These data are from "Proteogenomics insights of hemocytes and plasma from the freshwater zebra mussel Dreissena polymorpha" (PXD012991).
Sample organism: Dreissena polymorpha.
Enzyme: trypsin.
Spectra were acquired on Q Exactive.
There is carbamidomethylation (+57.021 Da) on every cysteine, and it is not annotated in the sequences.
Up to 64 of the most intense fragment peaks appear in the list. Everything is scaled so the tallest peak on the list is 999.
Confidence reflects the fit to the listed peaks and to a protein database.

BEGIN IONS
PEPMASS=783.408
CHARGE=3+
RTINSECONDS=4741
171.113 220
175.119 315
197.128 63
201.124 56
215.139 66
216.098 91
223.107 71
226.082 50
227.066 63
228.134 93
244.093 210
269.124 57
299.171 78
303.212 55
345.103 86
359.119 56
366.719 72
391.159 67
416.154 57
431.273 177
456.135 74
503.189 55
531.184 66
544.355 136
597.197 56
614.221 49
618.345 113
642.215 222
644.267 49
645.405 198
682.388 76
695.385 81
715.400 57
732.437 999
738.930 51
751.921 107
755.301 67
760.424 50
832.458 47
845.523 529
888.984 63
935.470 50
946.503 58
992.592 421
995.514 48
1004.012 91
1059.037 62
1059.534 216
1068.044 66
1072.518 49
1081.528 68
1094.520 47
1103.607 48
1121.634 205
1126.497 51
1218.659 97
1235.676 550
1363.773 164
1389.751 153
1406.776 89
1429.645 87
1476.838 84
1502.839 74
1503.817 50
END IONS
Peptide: unknown